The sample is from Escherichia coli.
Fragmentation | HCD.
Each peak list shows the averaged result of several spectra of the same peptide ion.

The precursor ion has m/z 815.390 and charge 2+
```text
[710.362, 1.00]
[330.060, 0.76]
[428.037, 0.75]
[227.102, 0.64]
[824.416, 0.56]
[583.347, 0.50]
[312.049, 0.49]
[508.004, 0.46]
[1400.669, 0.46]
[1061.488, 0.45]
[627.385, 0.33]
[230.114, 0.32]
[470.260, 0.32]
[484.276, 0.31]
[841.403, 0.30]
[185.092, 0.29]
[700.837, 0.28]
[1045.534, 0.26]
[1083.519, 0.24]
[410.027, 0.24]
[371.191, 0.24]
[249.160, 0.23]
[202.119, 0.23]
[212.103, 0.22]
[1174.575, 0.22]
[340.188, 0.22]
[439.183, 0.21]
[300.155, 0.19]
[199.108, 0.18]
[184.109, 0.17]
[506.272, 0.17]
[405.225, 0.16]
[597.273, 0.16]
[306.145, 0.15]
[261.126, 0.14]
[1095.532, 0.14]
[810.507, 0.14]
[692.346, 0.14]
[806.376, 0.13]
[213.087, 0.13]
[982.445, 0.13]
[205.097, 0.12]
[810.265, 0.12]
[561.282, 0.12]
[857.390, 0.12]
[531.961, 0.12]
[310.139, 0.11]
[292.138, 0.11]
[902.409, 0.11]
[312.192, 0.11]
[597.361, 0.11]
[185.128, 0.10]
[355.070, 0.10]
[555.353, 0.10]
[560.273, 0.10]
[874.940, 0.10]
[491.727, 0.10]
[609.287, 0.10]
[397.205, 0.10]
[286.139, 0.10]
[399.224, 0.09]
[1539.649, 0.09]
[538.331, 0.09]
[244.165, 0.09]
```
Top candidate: QTPEIGYMPGHLTW
Confidence: very high
Elemental formula: C75H108N18O21S
Calculated monoisotopic mass: 1628.7657 Da
Intensity explained: 38%
Bond coverage: 7 of 13
Species: Escherichia coli
Identified fragments: 202.119 -> a2+, 205.097 -> y1+, 212.103 -> b2-H2O+, 213.087 -> b2-NH3+, 230.114 -> b2+, 292.138 -> internal-PGH, 300.155 -> internal-EIG, 306.145 -> y2+, 310.139 -> b3-NH3+, 340.188 -> internal-PEI, 397.205 -> internal-PEIG, 405.225 -> internal-PGHL, 439.183 -> b4-NH3+, 506.272 -> internal-PGHLT, 560.273 -> internal-PEIGY, 597.273 -> b11-H2O++, 609.287 -> b6-NH3+, 692.346 -> y6-H2O+, 700.837 -> y12++, 710.362 -> y6+, 841.403 -> y7+, 902.409 -> b8-H2O+, 1061.488 -> y9+, 1174.575 -> y10+, 1400.669 -> y12+